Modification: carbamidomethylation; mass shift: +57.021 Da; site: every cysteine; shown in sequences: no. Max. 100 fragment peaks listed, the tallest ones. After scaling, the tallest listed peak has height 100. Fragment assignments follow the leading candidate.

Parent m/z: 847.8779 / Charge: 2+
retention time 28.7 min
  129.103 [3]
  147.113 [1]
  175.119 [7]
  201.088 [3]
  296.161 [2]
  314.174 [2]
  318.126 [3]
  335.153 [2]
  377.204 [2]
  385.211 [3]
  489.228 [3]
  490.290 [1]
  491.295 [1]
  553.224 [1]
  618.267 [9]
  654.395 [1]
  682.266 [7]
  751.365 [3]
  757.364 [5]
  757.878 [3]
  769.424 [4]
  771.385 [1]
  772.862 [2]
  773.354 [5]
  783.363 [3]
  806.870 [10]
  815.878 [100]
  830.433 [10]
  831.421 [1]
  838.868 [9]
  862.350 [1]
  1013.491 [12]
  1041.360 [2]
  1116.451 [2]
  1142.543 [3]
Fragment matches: y_1 +R = 175.119, y_2 +C = 335.153, y_4 +AM[+15.9949] = 553.224, y_5 +E = 682.266, y_8 +DED = 1041.360, y_13(2+) = 783.363, b_2 +EA = 201.088, b_3 +L = 314.174, b_4 +A = 385.211, b_6 +IR = 654.395, b_7 +D = 769.424, b_9 +ED = 1013.491, b_10 +E = 1142.543, y_2-17 = 318.126, y_4-64 = 489.228, y_5-64 = 618.267, y_13-64(2+) = 751.365, b_3-18 = 296.161, parent-64(2+) = 815.878, parent-18(2+) = 838.868
First choice: EALAIRDEDEAM[+15.9949]CR
Confidence: 99%
Also possible: none in contention
Modified residues: oxidation on M12 | Mass error: +0.8 ppm | Intensity explained: 79% | Bond coverage: 10 of 13 | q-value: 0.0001 | Neutral mass: 1693.741 Da

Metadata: Biological source: Moorella thermoacetica ATCC 39073. Recorded for this sample: strain: ATCC 39073; material: spores; treatment: sporulation at 55 °C; medium: meat liver agar; extract: total spore protein extract. The peptides come from proteins digested with trypsin. Note that the data were acquired on Exactive Plus with HCD fragmentation.